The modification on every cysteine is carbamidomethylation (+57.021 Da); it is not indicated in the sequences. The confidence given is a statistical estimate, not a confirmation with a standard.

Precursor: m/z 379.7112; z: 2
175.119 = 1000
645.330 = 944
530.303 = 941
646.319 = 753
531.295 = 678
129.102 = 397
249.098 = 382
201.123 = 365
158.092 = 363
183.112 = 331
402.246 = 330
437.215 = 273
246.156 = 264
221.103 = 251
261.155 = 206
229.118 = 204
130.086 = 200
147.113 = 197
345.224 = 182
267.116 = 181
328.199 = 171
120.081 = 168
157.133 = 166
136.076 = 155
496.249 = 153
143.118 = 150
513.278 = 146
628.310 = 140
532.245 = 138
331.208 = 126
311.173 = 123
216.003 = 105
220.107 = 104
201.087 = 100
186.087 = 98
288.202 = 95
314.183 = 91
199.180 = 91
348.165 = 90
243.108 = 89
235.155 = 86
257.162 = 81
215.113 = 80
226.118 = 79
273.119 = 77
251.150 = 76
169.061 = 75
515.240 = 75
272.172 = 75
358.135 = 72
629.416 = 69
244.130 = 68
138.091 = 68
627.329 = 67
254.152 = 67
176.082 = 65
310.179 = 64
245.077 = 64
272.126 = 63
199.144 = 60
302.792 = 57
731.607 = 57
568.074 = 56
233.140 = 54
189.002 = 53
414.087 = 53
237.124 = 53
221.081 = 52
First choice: IDGQGIR
Confidence: very high
Theoretical neutral mass: 757.4083 Da
Precursor error: -0.5 ppm
Intensity explained: 37%
Cleavages seen: 5 of 6
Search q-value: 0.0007
Source protein: Peptidase B (pepB, B4EZU1)
Precursor neutral mass: 757.408 Da
Fragment ions: y1 at 175.119, y2 at 288.202, y3 at 345.224, y5 at 530.303, y6 at 645.330, b2 at 229.118, y1-NH3 at 158.092, y3-NH3 at 328.199, y5-NH3 at 513.278, y6-NH3 at 628.310, a2 at 201.123, GQG internal at 243.108, DGQG internal at 358.135

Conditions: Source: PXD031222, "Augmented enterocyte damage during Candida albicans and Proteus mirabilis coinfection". The study's record names Candida albicans and Proteus mirabilis HI4320. Sample details: strain: HI4320; medium: KBM cell culture medium; treatment: none (unconditioned medium); time: 5 h. Cleavage enzyme: trypsin. Data acquired on Q Exactive HF.